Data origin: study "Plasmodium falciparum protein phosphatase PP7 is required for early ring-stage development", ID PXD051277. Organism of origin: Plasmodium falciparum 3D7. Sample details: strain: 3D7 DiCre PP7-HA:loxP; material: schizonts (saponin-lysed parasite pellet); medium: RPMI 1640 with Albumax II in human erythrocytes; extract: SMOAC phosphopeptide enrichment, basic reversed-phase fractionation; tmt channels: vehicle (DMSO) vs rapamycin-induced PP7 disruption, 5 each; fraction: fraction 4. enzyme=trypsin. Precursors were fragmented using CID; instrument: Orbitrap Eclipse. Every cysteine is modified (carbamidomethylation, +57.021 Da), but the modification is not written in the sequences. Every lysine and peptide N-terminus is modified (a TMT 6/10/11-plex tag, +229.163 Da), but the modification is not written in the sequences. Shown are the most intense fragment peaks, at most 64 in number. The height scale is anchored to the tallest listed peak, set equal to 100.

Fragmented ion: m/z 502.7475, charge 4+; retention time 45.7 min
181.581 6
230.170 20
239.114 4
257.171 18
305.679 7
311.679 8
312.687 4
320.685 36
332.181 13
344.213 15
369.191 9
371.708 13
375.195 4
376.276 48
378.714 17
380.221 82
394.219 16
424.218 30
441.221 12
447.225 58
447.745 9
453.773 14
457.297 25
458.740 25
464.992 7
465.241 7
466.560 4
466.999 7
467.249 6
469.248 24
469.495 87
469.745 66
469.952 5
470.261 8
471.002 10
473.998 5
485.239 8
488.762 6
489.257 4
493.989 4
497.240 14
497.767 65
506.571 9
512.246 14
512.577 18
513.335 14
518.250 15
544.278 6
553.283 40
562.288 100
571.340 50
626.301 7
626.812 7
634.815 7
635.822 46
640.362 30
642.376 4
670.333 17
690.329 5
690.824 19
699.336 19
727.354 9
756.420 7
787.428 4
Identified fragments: 230.170 [tag ion] | 239.114 [int TH] | 257.171 [y2^2+] | 312.687 [y3-H2O^2+] | 332.181 [y6^3+] | 344.213 [b1] | 375.195 [y7^3+] | 376.276 [y1] | 378.714 [y4^2+] | 424.218 [y8^3+] | 457.297 [b2] | 488.762 [y6-H2O^2+] | 489.257 [y6-NH3^2+] | 497.767 [y6^2+] | 513.335 [y2] | 553.283 [y7-H2O^2+] | 562.288 [y7^2+] | 571.340 [b3] | 626.812 [y8-H2O^2+] | 634.815 [b9-H3PO4^2+] | 635.822 [y8^2+] | 640.362 [b4-H3PO4] | 642.376 [y3] | 670.333 [y9-H3PO4^2+] | 699.336 [b10-H3PO4^2+] | 727.354 [y10-H3PO4^2+] | 756.420 [y4] | 787.428 [b5-H3PO4]
Top hit: NINS(+79.97)FETHNEHK - 98%
Chemical formula: C78[13C]8H133N22[15N]2O29P
Calculated mass: 2006.9617 Da
Intensity explained: 49%
Bonds covered: 10 of 11
Source protein: Uncharacterized protein (PF3D7_0726400, C0H4P4)
Residues the ladder does not order: T7-H8